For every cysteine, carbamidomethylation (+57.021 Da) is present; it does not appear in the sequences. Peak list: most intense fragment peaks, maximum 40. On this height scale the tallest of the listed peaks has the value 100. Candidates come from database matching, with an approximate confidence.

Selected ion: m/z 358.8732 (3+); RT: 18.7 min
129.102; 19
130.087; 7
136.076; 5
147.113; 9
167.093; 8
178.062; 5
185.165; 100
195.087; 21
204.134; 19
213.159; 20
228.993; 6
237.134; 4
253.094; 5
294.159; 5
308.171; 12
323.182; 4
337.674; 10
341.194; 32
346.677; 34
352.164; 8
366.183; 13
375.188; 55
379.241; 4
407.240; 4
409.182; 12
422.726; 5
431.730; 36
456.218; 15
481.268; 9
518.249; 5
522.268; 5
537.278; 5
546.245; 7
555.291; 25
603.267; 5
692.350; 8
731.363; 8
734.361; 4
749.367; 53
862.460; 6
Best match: IVIGHVDHGK
Match confidence: 99%
Mods: none
Molecular formula: C48H79N15O13
Monoisotopic mass: 1073.5982 Da
Intensity explained: 92%
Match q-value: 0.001
Measured neutral mass: 1073.598 Da
Stretches of unproven order: none
Peaks accounted for: y1-H2O = 129.102, y1-NH3 = 130.087, y1 = 147.113, int GH-CO = 167.093, a2 = 185.165, int GH = 195.087, y2 = 204.134, b2 = 213.159, int HV = 237.134, int DH = 253.094, int IGH = 308.171, y3-H2O = 323.182, y6-H2O++ = 337.674, y3 = 341.194, y6++ = 346.677, int HVD = 352.164, y7-H2O++ = 366.183, y7++ = 375.188, int VIGH = 407.240, int GHVD = 409.182, y8-H2O++ = 422.726, y8++ = 431.730, y4 = 456.218, y9++ = 481.268, y5-H2O = 537.278, y5 = 555.291, y6 = 692.350, y7-H2O = 731.363, y7 = 749.367, y8 = 862.460

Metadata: Proteolytic enzyme: trypsin. Measured on Orbitrap Exploris 480 (HCD).